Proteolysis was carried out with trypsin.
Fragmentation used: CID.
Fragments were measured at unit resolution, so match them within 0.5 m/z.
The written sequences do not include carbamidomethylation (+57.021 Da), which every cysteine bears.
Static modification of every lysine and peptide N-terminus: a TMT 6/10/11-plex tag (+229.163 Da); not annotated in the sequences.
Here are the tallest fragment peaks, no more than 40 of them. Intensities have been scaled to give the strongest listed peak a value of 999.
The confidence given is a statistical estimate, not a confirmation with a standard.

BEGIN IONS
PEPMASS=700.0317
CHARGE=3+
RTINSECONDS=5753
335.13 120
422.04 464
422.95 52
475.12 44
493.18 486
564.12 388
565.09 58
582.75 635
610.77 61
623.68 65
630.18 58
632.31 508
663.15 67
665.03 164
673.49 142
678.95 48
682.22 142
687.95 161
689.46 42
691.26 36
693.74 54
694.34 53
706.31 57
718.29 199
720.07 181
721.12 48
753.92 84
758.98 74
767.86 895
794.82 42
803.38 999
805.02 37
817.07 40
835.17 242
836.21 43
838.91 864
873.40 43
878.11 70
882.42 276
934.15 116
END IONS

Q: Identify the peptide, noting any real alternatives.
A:
* IYSITATNAVDGVAASCR, 0.99

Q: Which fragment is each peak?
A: b14^2 = 803.38 | b13^2 = 767.86 | b15^2 = 838.91 | b9^2 = 582.75 | b10^2 = 632.31 | y4 = 493.18 | y3 = 422.04 | y5 = 564.12 | b16^2 = 882.42 | y8 = 835.17 | b12^2 = 718.29 | y7 = 720.07 | y2 = 335.13 | y9 = 934.15 | y6 = 663.15 | y12^2 = 610.77 | y5 M+1 = 565.09 | b4 = 706.31 | y3 M+1 = 422.95 | y7 M+1 = 721.12 | y4-18 = 475.12 | b16-18^2 = 873.40 | y8 M+1 = 836.21

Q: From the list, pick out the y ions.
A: y2, y3, y4, y5, y6, y7, y8, y9 and y12.

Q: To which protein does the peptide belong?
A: Endosome/lysosome-associated apoptosis and autophagy regulator family member 2 (Elapor2, Q3UZV7), residues 587 to 604.

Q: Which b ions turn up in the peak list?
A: b4, b9, b10, b12, b13, b14, b15 and b16.

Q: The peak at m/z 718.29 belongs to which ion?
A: m/z 718.29: b12^2, the first 12 residues (IYSITATNAVDG), charge 2+.